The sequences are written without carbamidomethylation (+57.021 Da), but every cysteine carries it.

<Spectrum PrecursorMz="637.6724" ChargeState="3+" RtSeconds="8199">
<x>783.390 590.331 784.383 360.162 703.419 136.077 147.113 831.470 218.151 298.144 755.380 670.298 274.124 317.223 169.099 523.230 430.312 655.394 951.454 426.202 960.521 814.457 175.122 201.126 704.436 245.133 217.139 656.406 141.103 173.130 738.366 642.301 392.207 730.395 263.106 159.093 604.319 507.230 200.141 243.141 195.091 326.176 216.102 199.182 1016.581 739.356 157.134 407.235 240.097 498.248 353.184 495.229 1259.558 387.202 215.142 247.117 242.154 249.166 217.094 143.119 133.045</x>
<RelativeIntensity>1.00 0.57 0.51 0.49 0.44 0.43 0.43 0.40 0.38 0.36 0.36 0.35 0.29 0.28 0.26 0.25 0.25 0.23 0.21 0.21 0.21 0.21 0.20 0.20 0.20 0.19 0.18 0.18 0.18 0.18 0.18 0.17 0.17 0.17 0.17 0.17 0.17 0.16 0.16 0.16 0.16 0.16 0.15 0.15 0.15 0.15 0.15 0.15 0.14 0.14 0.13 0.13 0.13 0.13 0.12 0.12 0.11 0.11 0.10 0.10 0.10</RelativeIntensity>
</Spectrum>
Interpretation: FPFDYLPAEQLCIVAK
Match confidence: confident
Modifications: only the fixed ones
Precursor mass error: +16.0 ppm
Matched intensity: 35%
Backbone bonds with an ion: 10 of 15
Source protein: Myoferlin (MYOF, Q9NZM1)
Protein positions: 1850-1865
Protein's organism: Homo sapiens
Neutral mass: 1909.995 Da
Termini: one end was not made by the enzyme
Peak assignments:
y1 147.113
y2 218.151
y3 317.223
y5 590.331
y6 703.419
y7 831.470
y8 960.521
b2 245.133
b4 507.230
b5 670.298
b8 951.454
y2-H2O 200.141
y2-NH3 201.126
y7-NH3 814.457
int. PAEQ 426.202
immonium C(cam) 133.045
immonium Y 136.077

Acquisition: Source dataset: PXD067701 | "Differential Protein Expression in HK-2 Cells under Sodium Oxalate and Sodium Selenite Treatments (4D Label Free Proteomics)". Organism: Homo sapiens. The sample: strain: HK-2; material: cells; treatment: sodium oxalate. Enzyme: trypsin. Note that the data were acquired on Q Exactive with HCD fragmentation.